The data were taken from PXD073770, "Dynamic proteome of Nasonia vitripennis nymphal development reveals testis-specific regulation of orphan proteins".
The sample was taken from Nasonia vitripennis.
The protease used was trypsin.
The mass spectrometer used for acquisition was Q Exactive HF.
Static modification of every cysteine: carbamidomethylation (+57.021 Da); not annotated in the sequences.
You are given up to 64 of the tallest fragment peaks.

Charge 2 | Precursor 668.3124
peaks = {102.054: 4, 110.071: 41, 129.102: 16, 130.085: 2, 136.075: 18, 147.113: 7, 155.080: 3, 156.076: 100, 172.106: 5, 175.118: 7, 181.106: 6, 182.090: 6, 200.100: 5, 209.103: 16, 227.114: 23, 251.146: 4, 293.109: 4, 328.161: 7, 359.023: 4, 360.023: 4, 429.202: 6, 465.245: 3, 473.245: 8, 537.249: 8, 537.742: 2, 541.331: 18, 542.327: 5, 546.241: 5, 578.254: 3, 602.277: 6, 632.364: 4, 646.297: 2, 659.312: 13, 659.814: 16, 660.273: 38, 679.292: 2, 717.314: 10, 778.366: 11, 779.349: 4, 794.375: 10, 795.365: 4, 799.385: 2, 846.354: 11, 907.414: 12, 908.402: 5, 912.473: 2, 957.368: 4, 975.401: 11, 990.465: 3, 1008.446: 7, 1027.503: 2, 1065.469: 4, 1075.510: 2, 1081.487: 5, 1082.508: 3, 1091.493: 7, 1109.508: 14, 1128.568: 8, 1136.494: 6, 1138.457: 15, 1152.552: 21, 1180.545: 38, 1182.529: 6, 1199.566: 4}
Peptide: REYETVETTAH (confident, 99%)
Chemical formula: C56H86N16O22
Calculated monoisotopic mass: 1334.6103 Da
Mass error: -0.0 ppm
Bond coverage: 6 of 10
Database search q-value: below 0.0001
Protein match: Tetraspanin (A0A7M7LM93)
Observed mass: 1334.610 Da
Order not fixed by the main ion series: R1-E4, T5-V6
Assignments:
* 156.076 = y1
* 227.114 = y2
* 328.161 = y3
* 429.202 = y4
* 578.254 = b4
* 778.366 = b6
* 907.414 = b7
* 1109.508 = b9
* 1180.545 = b10
* 209.103 = y2-H2O
* 1091.493 = b9-H2O
* 1152.552 = a10
* 659.312 = precursor-H2O^2
* 102.054 = E immonium
* 110.071 = H immonium
* 136.075 = Y immonium
* 659.814 = precursor-H2O^2+i
Likely interfering peptide: QAYEEDEGGPSR, charge 2, m/z 669.28; its peaks: y1 175.118, b2 200.100, y5 473.245, y7 717.314, y8 846.354, y9 975.401, y10 1138.457